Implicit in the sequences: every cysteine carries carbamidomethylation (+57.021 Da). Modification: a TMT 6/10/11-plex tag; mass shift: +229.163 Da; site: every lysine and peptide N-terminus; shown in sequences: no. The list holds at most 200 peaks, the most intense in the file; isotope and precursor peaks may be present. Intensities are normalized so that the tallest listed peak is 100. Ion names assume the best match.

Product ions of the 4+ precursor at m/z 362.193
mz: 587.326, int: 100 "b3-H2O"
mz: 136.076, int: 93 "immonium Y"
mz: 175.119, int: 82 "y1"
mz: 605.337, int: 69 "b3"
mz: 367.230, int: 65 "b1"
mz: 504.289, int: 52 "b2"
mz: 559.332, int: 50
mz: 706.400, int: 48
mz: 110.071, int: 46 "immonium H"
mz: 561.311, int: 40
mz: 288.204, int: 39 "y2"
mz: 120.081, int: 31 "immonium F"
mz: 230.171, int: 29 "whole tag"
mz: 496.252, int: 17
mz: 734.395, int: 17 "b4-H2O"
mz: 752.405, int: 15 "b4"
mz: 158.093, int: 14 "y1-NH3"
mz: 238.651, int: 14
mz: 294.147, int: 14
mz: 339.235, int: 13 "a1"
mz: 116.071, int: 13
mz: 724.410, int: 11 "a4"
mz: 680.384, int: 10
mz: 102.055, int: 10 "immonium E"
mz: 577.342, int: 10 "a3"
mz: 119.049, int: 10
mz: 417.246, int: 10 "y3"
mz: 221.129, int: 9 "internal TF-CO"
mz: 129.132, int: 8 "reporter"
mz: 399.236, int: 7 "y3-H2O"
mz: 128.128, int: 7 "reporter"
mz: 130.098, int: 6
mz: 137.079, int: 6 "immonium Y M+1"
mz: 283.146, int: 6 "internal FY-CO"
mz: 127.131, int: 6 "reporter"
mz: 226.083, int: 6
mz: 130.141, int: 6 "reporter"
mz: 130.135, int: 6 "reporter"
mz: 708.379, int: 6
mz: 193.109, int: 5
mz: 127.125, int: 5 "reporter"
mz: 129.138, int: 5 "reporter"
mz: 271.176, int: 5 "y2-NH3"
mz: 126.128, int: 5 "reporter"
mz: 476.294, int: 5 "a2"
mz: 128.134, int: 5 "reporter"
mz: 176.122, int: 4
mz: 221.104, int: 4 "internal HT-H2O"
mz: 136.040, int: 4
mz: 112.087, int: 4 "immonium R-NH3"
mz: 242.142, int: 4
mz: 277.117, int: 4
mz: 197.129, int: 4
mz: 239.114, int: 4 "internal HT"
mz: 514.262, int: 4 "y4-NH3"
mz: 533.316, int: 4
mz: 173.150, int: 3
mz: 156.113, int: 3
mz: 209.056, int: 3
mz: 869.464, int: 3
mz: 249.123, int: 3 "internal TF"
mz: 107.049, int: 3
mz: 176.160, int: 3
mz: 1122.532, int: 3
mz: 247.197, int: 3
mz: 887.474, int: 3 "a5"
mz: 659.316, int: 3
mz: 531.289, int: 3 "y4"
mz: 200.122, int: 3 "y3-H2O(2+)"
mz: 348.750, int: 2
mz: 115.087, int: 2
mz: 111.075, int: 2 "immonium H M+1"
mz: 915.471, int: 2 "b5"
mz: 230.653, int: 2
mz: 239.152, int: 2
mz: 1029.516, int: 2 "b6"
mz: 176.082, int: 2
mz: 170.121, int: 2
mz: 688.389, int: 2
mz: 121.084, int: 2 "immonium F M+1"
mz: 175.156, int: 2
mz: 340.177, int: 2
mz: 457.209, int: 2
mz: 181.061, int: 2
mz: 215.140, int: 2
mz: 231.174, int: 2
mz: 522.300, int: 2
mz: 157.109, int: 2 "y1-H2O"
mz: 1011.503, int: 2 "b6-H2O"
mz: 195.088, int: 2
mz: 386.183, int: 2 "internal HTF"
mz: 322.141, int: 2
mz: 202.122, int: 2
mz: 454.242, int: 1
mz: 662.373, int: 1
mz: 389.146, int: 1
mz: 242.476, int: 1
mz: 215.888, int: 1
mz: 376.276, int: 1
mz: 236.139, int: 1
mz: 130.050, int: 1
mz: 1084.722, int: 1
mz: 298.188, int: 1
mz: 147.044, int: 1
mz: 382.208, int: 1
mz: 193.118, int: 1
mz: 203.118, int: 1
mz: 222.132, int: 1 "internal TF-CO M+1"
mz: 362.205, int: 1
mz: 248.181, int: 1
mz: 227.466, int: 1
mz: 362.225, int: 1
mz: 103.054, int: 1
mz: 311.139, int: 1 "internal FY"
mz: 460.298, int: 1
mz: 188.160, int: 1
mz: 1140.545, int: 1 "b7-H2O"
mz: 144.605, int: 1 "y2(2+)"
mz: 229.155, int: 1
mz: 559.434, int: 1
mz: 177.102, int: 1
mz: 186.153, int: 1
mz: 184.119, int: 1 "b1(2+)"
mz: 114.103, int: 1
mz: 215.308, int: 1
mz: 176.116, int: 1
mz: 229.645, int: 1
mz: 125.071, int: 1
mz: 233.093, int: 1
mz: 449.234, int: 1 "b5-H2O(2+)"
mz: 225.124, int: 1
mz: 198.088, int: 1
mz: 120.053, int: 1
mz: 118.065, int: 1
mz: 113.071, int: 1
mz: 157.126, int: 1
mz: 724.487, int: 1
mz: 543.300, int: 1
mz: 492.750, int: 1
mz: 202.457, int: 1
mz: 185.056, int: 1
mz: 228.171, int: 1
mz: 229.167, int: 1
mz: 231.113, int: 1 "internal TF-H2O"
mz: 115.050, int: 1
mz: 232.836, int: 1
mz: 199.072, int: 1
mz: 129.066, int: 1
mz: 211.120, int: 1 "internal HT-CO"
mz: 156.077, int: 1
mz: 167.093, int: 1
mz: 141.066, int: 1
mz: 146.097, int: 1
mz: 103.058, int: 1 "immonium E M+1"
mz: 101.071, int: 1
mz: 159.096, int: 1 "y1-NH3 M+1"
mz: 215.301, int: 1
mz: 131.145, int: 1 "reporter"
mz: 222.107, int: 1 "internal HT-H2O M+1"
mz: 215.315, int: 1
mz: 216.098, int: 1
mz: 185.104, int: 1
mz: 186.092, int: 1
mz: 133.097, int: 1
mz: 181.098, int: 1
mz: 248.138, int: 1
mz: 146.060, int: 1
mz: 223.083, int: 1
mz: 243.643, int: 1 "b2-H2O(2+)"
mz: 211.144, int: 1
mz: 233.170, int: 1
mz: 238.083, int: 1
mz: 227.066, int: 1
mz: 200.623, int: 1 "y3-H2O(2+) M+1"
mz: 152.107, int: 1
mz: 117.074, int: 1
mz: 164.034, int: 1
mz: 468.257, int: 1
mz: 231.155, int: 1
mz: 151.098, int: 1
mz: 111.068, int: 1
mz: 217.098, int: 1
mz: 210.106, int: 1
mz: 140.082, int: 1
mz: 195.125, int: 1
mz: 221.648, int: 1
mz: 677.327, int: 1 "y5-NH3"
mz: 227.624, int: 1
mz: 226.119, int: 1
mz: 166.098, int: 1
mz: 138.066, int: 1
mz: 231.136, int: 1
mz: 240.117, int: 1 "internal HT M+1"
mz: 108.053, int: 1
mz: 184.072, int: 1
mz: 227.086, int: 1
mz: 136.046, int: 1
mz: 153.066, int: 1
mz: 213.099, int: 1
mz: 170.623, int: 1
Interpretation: HHTFYNELR [0.99]
Molecular formula: C63[13C]4H97N18[15N]O17
Explained intensity: 69%
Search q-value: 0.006
Precursor neutral mass: 1444.743 Da
Cleavage: one end was not made by the enzyme

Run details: Species: Homo sapiens. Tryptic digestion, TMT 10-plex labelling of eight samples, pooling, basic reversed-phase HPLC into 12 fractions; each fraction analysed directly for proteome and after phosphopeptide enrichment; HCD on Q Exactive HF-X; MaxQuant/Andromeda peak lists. Proteins were subjected to digestion with trypsin. Measured on Q Exactive HF-X. Peaks come from MaxQuant's processed lists, in which most multiply charged fragments are given as 1+.